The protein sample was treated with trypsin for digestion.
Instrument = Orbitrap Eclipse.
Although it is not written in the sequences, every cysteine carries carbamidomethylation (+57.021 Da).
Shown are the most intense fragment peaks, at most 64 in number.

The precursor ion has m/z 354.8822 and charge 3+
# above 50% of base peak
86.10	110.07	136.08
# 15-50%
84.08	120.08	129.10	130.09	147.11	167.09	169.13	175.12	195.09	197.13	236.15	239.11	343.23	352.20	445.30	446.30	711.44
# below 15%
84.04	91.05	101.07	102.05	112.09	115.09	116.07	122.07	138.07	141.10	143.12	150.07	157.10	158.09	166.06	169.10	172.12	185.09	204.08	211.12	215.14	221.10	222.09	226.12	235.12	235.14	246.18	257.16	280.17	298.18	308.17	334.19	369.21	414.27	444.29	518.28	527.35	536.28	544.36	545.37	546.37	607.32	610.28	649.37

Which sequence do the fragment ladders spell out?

At charge 3+, a precursor m/z of 354.8822 gives a neutral mass of 1061.625 Da.

y ladder as read from the C-terminus, with water plus a proton (19.018) as the base:
y1 147.11: +128.09 = K
y2 246.18: +99.07 = V
y3 343.23: +97.05 = P
y4 414.27: +71.04 = A
y5 527.35: +113.08 = L/I
y7 711.44: +184.09 = a gap that may be P + S (this step gives no order)
Subtracting the last y ion from MH+: 351.19 = unidentified residues

b series, reading in from the N-terminus, initial value a proton (1.007):
b2 215.14: +214.13 = a gap that may be L/I + T (this step gives no order)
b3 352.20: +137.06 = H
b5 536.28: +184.08 = a gap that may be P + S (this step gives no order)
b6 649.37: +113.09 = L/I

Together the steps give [214.13 Da]H[184.08 Da]LAPVK, with each open stretch written as its mass. L = Leu or Ile.

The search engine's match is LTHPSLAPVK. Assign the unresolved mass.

214.13 Da is LT, whose residues add up to 214.132.
184.08 Da is PS, whose residues add up to 184.085.
Peptide mass: 1061.623 Da (calculated).

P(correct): 99%
Assignments:
147.11	y1
246.18	y2
343.23	y3
172.12	y3++
414.27	y4
527.35	y5
711.44	y7
215.14	b2
352.20	b3
536.28	b5
649.37	b6
129.10	y1-H2O
130.09	y1-NH3
197.13	b2-H2O
334.19	b3-H2O
518.28	b5-H2O
280.17	int PSL-H2O
298.18	int PSL
369.21	int PSLA
84.08	imm. K-NH3
86.10	imm. L/I
110.07	imm. H